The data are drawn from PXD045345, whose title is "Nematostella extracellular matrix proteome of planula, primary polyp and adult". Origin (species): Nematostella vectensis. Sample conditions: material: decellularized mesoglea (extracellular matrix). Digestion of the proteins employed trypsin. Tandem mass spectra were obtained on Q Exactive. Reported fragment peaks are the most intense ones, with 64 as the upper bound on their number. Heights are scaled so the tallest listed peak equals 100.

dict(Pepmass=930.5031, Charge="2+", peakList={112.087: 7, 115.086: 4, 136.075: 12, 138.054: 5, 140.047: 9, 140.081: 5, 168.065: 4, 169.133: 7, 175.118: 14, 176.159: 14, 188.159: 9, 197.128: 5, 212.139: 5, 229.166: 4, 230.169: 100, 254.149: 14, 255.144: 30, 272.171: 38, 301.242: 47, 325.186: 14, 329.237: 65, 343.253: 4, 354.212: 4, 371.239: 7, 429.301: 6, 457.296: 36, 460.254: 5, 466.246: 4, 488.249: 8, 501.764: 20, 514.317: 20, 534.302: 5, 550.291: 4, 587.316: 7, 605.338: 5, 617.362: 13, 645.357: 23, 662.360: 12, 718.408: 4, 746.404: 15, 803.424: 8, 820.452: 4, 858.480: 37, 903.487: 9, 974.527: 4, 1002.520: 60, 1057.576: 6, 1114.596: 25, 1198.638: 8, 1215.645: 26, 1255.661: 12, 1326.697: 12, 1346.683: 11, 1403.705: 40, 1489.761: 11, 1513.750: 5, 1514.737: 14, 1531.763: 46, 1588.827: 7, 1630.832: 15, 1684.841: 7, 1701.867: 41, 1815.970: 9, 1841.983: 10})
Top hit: (+229.16)-VQGMTGQAPVGAYVPR
Estimated confidence: high, 99%
Modified residues: a TMT 6/10/11-plex tag on the N-terminus; Chemical formula: C79[13C]4H135N22[15N]O23S; Monoisotopic mass: 1858.9926 Da; Error: -0.5 ppm; Cleavages seen: 13 of 15; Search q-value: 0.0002; Protein: Thyroglobulin type-1 domain-containing protein (NEMVEDRAFT_v1g107430, A7S7C1); Residues whose order the peaks leave open: Q7-A8, P9-V10
Fragment annotation:
immonium R-NH3 112.087
immonium Y 136.075
internal PV-CO 169.133
y1 175.118
internal PV 197.128
whole tag 230.169
internal PVG 254.149
y2-NH3 255.144
y2 272.171
a1 301.242
internal APVG 325.186
b1 329.237
y3-NH3 354.212
y3 371.239
a2 429.301
b2 457.296
internal PVGAY 488.249
b3 514.317
y4 534.302
internal PVGAYV 587.316
y5 605.338
a4 617.362
b4 645.357
y6 662.360
a5 718.408
b5 746.404
b6 803.424
y8 858.480
a8 974.527
b8 1002.520
y10 1057.576
y11 1114.596
b10 1198.638
y12 1215.645
b11 1255.661
b12 1326.697
y13 1346.683
y14 1403.705
b13 1489.761
y15-H2O 1513.750
y15-NH3 1514.737
y15 1531.763
b14 1588.827